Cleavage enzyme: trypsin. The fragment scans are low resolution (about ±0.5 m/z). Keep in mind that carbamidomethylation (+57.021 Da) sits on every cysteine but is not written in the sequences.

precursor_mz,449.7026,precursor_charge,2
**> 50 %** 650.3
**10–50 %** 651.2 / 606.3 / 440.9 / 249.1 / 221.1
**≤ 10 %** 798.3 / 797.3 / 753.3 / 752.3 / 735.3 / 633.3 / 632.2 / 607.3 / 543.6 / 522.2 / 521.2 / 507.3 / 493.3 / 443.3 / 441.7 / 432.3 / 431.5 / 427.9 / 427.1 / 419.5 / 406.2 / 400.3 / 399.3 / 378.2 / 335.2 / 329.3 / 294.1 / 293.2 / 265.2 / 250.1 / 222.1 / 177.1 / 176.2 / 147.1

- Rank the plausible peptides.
  TFEDMQK, near certain

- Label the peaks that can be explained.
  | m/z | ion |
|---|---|
| 147.1 | y1 |
| 221.1 | a2 |
| 249.1 | b2 |
| 378.2 | b3 |
| 399.3 | y6++ |
| 406.2 | y3 |
| 440.9 | prec-H2O++ |
| 521.2 | y4 |
| 522.2 | y4 iso1 |
| 606.3 | b5-H2O |
| 607.3 | b5-H2O iso1 |
| 650.3 | y5 |
| 651.2 | y5 iso1 |
| 735.3 | b6-NH3 |
| 752.3 | b6 |
| 797.3 | y6 |
| 798.3 | y6 iso1 |

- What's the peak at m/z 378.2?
  The peak at m/z 378.2 is assigned to b3, which represents the first 3 residues (TFE), charge 1+.

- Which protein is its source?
  Rhodanese domain-containing protein (A0A8W8I9F3), residues 181 to 187 (shared; other genes: 1).

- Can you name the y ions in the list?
  y1, y3, y4, y5 and y6.